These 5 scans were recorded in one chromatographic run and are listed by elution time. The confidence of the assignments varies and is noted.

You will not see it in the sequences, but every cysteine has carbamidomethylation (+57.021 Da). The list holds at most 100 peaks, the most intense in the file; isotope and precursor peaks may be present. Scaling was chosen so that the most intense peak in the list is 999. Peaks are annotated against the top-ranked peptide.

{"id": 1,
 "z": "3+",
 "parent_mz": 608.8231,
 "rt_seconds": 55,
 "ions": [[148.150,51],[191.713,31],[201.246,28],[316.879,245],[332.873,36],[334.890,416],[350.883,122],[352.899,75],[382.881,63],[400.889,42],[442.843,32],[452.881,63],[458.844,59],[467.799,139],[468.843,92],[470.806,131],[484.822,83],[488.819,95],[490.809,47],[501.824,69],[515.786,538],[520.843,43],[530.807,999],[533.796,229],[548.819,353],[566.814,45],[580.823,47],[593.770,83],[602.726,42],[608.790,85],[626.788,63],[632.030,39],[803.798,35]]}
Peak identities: none made
Leading candidate: no confident match

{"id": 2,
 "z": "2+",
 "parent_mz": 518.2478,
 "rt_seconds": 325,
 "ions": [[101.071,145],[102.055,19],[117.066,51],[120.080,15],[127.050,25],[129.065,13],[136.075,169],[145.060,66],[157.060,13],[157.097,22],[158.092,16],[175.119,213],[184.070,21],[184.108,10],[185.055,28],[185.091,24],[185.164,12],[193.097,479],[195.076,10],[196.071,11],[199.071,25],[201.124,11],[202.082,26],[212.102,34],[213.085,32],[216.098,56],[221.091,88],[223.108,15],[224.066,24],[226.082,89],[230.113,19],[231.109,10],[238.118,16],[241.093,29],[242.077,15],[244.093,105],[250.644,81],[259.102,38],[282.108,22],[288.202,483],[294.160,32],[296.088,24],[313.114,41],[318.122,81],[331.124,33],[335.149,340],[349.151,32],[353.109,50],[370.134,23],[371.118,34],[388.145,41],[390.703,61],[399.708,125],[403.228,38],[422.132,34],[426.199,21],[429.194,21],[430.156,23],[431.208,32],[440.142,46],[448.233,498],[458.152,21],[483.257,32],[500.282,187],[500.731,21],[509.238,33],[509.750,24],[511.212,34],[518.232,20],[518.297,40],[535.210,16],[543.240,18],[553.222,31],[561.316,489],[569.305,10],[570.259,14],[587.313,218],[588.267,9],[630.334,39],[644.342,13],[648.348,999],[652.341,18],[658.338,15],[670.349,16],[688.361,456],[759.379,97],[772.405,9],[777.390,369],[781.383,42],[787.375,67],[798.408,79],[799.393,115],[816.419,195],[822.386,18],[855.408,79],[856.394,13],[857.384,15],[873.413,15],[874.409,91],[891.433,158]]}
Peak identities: none made
Leading candidate: none found

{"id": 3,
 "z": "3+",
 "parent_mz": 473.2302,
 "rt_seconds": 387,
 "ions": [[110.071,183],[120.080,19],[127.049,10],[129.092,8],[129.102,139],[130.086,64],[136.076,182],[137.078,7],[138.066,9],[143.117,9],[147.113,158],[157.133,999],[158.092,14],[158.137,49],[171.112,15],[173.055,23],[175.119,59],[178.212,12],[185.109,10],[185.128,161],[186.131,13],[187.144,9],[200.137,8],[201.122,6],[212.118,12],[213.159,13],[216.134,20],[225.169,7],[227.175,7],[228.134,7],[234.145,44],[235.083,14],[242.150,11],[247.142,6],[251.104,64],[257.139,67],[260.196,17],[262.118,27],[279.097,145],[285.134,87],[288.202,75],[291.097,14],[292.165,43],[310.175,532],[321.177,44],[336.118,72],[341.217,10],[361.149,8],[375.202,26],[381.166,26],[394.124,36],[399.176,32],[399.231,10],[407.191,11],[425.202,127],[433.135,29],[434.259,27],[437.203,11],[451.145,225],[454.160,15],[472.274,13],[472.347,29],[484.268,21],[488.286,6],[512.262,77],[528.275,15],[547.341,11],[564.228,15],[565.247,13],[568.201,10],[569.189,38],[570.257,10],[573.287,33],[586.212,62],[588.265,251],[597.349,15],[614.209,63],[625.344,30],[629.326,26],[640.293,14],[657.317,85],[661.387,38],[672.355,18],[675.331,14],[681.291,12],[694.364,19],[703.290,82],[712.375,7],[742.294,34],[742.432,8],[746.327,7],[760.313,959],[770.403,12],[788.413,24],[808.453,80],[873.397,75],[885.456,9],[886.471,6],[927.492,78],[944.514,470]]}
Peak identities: none made
Leading candidate: unknown

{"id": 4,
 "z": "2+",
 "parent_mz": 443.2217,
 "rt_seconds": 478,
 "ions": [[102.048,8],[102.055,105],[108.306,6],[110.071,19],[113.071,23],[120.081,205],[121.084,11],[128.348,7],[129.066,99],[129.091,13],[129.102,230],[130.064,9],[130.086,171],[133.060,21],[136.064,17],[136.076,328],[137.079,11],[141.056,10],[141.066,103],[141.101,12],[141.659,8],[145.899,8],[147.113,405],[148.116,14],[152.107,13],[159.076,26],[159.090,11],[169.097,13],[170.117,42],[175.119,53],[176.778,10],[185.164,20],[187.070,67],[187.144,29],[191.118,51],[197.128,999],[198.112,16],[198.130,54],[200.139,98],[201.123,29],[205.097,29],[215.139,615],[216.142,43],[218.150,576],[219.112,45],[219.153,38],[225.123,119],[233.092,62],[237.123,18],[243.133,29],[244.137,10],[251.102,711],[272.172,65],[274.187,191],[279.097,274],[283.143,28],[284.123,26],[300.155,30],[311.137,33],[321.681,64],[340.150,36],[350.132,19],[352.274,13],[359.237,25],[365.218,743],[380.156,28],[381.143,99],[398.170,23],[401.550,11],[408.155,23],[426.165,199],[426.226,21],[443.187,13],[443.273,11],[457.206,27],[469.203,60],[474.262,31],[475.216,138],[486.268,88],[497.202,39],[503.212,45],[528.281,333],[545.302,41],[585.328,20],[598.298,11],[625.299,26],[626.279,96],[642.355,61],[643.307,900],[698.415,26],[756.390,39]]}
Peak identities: 147.113 -> y1 | 218.150 -> y2 | 365.218 -> y3 | 528.281 -> y4 | 643.307 -> y5 | 756.390 -> y6 | 243.133 -> b2 | 129.102 -> y1-H2O | 130.086 -> y1-NH3 | 200.139 -> y2-H2O | 201.123 -> y2-NH3 | 625.299 -> y5-H2O | 626.279 -> y5-NH3 | 225.123 -> b2-H2O | 340.150 -> b3-H2O | 503.212 -> b4-H2O | 102.055 -> a1 | 215.139 -> a2 | 191.118 -> FA-CO internal | 219.112 -> FA internal | 251.102 -> DY-CO internal | 279.097 -> DY internal | 283.143 -> YF-CO internal | 311.137 -> YF internal | 426.165 -> DYF internal | 497.202 -> DYFA internal | 120.081 -> F immonium | 136.076 -> Y immonium | 121.084 -> F immonium 13C | 137.079 -> Y immonium 13C | 148.116 -> y1 13C | 216.142 -> a2 13C | 219.153 -> y2 13C | 244.137 -> b2 13C
Leading candidate: ELDYFAK (0.98)

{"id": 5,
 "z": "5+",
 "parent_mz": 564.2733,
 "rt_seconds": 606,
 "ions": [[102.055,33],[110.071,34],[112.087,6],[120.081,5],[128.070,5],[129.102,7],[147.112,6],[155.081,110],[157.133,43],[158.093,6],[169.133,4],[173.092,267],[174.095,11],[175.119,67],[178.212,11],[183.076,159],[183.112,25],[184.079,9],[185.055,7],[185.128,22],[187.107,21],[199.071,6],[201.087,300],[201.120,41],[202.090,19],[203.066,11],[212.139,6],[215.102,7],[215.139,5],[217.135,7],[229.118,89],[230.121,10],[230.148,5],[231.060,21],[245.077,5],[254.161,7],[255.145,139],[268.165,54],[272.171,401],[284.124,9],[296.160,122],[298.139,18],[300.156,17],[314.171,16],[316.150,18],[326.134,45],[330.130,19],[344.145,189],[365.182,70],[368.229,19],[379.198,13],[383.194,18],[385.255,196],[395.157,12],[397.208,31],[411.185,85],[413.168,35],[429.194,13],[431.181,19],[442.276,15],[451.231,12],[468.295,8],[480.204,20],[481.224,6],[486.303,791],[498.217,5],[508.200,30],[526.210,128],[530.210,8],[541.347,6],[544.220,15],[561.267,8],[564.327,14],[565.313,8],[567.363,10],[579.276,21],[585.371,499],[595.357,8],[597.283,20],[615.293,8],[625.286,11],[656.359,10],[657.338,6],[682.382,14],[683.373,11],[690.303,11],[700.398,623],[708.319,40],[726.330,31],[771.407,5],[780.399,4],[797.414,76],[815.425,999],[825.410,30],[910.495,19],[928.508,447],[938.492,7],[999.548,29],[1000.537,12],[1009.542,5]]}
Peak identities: none made
Leading candidate: no peptide assigned

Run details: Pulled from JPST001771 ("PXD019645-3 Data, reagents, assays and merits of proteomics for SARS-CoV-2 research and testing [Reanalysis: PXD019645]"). Sample conditions: material: cells. The proteins underwent trypsin digestion. Which instrument? Orbitrap Fusion Lumos.